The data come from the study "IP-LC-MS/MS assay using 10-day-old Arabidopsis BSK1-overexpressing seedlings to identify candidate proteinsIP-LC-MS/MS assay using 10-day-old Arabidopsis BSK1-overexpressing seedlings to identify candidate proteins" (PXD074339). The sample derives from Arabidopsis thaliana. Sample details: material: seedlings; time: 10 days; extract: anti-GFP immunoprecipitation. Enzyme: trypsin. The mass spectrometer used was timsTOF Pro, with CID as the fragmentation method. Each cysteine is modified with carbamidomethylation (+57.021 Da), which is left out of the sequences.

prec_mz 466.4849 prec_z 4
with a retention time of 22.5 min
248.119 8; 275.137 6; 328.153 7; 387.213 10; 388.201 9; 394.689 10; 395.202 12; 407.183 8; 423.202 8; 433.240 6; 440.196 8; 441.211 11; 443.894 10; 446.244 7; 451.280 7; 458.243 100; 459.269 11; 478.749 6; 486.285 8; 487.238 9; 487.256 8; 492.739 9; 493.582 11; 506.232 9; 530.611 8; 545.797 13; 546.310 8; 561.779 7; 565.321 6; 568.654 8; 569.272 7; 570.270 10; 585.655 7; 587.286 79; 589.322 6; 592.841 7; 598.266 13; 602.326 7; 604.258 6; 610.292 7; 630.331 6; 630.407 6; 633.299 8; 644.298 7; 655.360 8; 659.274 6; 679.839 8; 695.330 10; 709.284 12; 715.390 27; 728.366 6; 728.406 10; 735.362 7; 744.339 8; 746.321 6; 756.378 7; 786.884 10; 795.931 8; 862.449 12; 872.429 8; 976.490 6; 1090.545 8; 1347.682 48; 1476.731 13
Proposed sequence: CIIEKENNFKEPGER
Certainty: very strong, 99%
Modifications: only the fixed ones
Molecular formula: C79H127N23O27S
Theoretical neutral mass: 1861.8992 Da
Mass error: +6.0 ppm
Matched intensity: 47%
Backbone bonds with an ion: 10 of 14
Ions assigned: b3 at 387.213 | y4-NH3 at 441.211 | y4 at 458.243 | b8-NH3^2+ at 492.739 | y13^3+ at 530.611 | y5-H2O at 569.272 | y5 at 587.286 | y10^2+ at 610.292 | y6 at 715.390 | b6-NH3 at 756.378 | y7 at 862.449 | y8 at 976.490 | y9 at 1090.545 | y11 at 1347.682 | y12 at 1476.731